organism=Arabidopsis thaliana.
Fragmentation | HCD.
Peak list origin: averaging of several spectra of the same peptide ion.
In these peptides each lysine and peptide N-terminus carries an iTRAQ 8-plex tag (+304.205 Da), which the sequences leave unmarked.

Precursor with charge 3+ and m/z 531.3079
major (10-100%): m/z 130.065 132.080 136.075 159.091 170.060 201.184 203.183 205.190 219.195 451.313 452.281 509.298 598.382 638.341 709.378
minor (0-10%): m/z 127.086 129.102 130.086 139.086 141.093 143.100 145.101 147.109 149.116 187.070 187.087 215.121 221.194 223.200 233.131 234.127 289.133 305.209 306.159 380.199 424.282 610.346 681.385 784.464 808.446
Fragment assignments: 451.31 = y1, 598.38 = y2, 784.46 = y3, 452.28 = b1, 509.30 = b2, 638.34 = b3, 709.38 = b4, 808.45 = b5, 424.28 = a1, 610.35 = a3, 681.39 = a4, 187.07 = int GE, 159.09 = Imm-W, 305.21 = whole tag
ID: FGEAVWFK, probability 99%
Mods: only the fixed ones | Monoisotopic mass: 1590.9020 Da | Matched intensity: 54% | Residues the ladder does not order: none